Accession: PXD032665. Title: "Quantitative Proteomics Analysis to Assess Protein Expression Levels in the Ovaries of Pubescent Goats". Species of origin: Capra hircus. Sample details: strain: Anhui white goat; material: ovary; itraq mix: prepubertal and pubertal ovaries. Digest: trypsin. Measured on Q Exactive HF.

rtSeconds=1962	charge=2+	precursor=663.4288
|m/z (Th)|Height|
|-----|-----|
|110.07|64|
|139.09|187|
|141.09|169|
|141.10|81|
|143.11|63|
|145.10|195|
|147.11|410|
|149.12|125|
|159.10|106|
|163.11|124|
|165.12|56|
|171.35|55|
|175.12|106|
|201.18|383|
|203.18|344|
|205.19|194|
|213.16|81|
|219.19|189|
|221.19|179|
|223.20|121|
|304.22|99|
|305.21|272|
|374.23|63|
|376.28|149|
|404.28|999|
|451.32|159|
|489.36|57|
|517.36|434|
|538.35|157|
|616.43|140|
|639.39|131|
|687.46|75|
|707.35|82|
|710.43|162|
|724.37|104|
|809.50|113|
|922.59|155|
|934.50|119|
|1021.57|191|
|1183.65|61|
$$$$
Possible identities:
- (itraq8)-VIVATSK(itraq8) - 0.99
Mods: an iTRAQ 8-plex tag on the N-terminus and an iTRAQ 8-plex tag on K7
Precursor error: -8.2 ppm
Intensity explained: 39%
Bonds covered: 6 of 6
Neutral mass: 1324.843 Da
Stretches of unproven order: none
Annotation: b1 (404.28), b2 (517.36), y4 (710.43), y1 (451.32), y2 (538.35), y6 (922.59), a1 (376.28), b3 (616.43), y3 (639.39), y5 (809.50), b4 (687.46), a2 (489.36)